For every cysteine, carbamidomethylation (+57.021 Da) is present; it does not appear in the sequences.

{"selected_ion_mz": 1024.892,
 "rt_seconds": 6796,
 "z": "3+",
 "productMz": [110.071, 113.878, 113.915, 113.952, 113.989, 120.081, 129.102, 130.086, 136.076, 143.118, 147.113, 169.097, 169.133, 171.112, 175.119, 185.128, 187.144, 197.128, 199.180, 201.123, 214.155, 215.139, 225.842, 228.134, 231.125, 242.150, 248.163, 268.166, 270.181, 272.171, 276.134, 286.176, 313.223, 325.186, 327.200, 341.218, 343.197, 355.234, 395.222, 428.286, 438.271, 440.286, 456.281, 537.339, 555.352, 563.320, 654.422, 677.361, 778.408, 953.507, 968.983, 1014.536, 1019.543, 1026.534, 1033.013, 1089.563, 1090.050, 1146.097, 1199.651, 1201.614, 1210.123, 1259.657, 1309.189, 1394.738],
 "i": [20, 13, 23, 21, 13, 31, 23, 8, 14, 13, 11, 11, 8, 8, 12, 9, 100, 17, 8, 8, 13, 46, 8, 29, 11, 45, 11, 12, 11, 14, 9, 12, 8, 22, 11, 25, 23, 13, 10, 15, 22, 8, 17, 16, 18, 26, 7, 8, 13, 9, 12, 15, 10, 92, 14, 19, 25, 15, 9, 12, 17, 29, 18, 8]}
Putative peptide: TLAGLVVQLLQFQEDAFGKHVTNPAFTK - high
PTMs: none
Matched intensity: 74%
Cleavages seen: 17 of 27
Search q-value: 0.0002
Protein: SWI/SNF complex subunit SMARCC1 (SMARCC1, Q92922)
Protein positions: 76-103
Protein's organism: Homo sapiens
Observed mass: 3071.654 Da
Residues whose order the peaks leave open: T1-L2, F12-F17, G18-K19, H20-V21, P24-F26
Matched peaks: 110.071 = imm. H, 120.081 = imm. F, 129.102 = y1-H2O, 130.086 = y1-NH3, 143.118 = int(GL-CO), 147.113 = y1, 169.097 = int(PA), 171.112 = int(GL), 185.128 = int(LA), 187.144 = a2, 197.128 = b2-H2O, 201.123 = int(VT), 214.155 = int(QL-CO), 215.139 = b2, 228.134 = int(VQ), 242.150 = int(QL), 248.163 = y2, 268.166 = b3-H2O, 270.181 = int(GLV), 276.134 = int(QF), 286.176 = b3, 325.186 = b4-H2O, 327.200 = int(VVQ), 341.218 = int(VQL), 343.197 = b4, 355.234 = int(QLL), 428.286 = a5, 438.271 = b5-H2O, 440.286 = int(LVVQ), 456.281 = b5, 537.339 = b6-H2O, 555.352 = b6, 563.320 = y5, 654.422 = b7, 677.361 = y6, 778.408 = y7, 953.507 = y26^3+, 968.983 = y17^2+, 1014.536 = y9, 1033.013 = y18^2+, 1089.563 = y19^2+, 1146.097 = y20^2+, 1199.651 = y11, 1201.614 = y21-NH3^2+, 1210.123 = y21^2+, 1259.657 = y22^2+, 1309.189 = y23^2+

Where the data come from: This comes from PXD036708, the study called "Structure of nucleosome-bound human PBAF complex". The sample derives from Homo sapiens. PBAF (expressed in Expi293F cells) mixed 1:1 with acetylated nucleosome plus ADP-BeF3, cross-linked with DSS, acetone precipitated, reduced, alkylated, trypsin digested, C18 desalted; EASY-nLC, Q Exactive DDA, pLink2 analysis. The sample: strain: Expi293F; material: purified recombinant PBAF complex bound to acetylated nucleosome; treatment: DSS cross-linking with ADP-BeF3. Protease used: trypsin. Instrument: Q Exactive, HCD.